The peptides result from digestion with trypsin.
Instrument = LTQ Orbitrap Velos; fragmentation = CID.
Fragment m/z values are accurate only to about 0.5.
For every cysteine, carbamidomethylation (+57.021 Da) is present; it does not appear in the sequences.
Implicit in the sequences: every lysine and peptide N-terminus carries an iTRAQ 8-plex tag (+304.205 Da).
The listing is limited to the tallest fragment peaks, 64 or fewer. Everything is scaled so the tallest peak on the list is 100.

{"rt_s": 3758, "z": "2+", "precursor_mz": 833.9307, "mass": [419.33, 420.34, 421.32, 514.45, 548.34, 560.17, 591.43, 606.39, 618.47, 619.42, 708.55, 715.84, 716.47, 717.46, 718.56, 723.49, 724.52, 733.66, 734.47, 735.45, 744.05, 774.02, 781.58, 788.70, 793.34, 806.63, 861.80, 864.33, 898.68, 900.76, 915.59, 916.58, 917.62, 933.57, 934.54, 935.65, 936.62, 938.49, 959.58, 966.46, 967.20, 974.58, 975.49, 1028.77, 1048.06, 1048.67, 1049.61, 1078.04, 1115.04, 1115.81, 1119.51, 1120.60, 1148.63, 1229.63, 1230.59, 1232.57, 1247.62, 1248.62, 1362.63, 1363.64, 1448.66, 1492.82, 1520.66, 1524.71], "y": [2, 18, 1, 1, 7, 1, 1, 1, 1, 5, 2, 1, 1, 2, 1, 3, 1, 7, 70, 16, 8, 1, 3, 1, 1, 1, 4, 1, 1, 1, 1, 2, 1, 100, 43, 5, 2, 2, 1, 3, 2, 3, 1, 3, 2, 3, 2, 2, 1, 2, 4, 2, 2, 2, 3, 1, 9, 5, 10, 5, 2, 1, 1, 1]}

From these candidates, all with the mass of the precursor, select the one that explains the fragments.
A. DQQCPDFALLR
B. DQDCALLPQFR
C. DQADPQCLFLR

(C)
Ion matches (b and y): 10 for A, 7 for B and 13 for C.

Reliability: firm, 99%
Identified fragments:
m/z 420.34: b1
m/z 421.32: b1 isotope
m/z 619.42: b3
m/z 734.47: b4
m/z 735.45: b4 isotope
m/z 916.58: y7-NH3
m/z 917.62: y7-NH3 isotope
m/z 933.57: y7
m/z 934.54: y7 isotope
m/z 1048.67: y8
m/z 1119.51: b7
m/z 1120.60: b7 isotope
m/z 1230.59: y10-NH3
m/z 1247.62: y10
m/z 1248.62: y10 isotope
m/z 1362.63: b9-NH3
m/z 1363.64: b9-NH3 isotope
m/z 1492.82: b10